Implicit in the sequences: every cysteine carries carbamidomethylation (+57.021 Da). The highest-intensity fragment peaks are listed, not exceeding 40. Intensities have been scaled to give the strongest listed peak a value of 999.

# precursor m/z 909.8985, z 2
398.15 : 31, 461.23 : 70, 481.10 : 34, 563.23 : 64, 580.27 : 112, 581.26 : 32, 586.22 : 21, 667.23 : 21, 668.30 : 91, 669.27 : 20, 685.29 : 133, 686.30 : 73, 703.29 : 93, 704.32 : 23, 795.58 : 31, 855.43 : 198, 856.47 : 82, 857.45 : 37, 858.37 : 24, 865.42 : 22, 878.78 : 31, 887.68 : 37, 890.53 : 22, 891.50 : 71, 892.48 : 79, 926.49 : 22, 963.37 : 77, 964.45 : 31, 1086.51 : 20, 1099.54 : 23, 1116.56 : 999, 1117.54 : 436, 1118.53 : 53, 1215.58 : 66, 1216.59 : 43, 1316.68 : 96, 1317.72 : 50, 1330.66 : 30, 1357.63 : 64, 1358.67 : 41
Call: unidentified

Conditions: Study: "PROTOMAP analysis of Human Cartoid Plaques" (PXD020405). Taxonomy: Homo sapiens. The sample: material: carotid atherosclerotic plaque tissue; clinical group: carotid atherosclerosis; method: SDS-PAGE in-gel tryptic digest, label-free LC-MS/MS; fraction: gel band 5. Proteins were subjected to digestion with trypsin. Fragmentation method: CID. Low-resolution MS/MS; allow 0.5 m/z on fragment masses.